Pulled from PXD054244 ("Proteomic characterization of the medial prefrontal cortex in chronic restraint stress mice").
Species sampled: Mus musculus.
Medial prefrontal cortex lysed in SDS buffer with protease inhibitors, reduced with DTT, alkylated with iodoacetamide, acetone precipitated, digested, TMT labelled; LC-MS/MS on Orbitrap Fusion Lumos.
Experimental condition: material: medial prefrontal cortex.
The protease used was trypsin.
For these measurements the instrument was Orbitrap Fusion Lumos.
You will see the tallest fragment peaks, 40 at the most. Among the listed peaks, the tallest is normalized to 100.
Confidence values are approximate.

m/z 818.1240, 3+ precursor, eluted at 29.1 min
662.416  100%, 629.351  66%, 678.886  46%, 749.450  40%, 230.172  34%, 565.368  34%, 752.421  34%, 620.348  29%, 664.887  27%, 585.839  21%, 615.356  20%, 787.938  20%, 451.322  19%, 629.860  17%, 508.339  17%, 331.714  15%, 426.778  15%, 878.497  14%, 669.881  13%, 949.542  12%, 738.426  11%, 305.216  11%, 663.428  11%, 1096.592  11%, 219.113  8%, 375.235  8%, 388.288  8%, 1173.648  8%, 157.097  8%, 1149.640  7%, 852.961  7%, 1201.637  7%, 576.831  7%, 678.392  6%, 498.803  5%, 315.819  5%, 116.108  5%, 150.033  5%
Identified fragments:
y1+: 451.322
y2+: 508.339
y3+: 565.368
y4+: 662.416
y4++: 331.714
y5+: 749.450
y5++: 375.235
y6+: 878.497
y7+: 949.542
y8+: 1096.592
b2++: 426.778
b4++: 498.803
b6++: 585.839
b7++: 629.351
b8++: 678.886
b9++: 752.421
b10++: 787.938
b6-H2O++: 576.831
b7-H2O++: 620.348
b8-H2O++: 669.881
int(FA): 219.113
cleaved tag: 305.216
Possible identities: {"(tmtpro)-K(tmtpro)DSGSSSVFAESPGGK(tmtpro)": "high"}
Modified residues: a TMTpro tag on the N-terminus, a TMTpro tag on K1 and a TMTpro tag on K16; Molecular formula: C88[13C]21H177N21[15N]6O35; Intensity explained: 74%; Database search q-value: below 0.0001; Protein's organism: Mus musculus; Observed mass: 2451.350 Da